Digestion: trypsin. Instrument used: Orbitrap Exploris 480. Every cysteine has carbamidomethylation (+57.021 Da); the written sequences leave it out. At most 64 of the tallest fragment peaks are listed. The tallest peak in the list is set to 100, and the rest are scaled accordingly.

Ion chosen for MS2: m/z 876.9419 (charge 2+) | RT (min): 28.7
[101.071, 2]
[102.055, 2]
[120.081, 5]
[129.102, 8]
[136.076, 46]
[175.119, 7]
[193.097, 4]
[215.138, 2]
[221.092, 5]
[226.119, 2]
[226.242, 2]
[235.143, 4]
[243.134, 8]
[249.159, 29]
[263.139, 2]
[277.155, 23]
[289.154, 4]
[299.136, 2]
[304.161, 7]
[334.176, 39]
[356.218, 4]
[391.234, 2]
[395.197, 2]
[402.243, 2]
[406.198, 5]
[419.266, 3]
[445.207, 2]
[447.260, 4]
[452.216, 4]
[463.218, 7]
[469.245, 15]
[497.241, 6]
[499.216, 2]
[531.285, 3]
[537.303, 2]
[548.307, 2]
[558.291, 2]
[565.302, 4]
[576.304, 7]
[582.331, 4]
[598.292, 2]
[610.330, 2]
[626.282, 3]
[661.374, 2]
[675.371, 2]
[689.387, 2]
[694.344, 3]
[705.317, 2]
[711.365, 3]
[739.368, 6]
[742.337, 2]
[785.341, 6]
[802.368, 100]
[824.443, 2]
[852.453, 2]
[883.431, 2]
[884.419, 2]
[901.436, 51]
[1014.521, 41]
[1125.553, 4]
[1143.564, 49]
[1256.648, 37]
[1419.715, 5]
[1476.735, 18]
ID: YLGYLEIVPNSAEER
Confidence: confident
Runners-up: none in contention
Modified residues: none
Molecular formula: C79H121N19O26
Theoretical neutral mass: 1751.8730 Da
Error: -2.1 ppm
Bonds covered: 10 of 14
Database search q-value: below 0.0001
Stretches of unproven order: Y1-L2, N10-E13
What each peak is: 102.055: immonium E; 136.076: immonium Y; 175.119: y1; 193.097: int GY-CO; 215.138: int LE-CO; 221.092: int GY; 243.134: int LE; 249.159: a2; 277.155: b2; 299.136: int PNS; 304.161: y2; 334.176: b3; 356.218: int LEI; 406.198: int YLE; 447.260: int LGYL; 463.218: int GYLE; 469.245: a4; 497.241: b4; 499.216: int PNSAE; 705.317: y6; 739.368: b6; 785.341: y7-NH3; 802.368: y7; 852.453: b7; 883.431: y8-H2O; 884.419: y8-NH3; 901.436: y8; 1014.521: y9; 1125.553: y10-H2O; 1143.564: y10; 1256.648: y11; 1419.715: y12; 1476.735: y13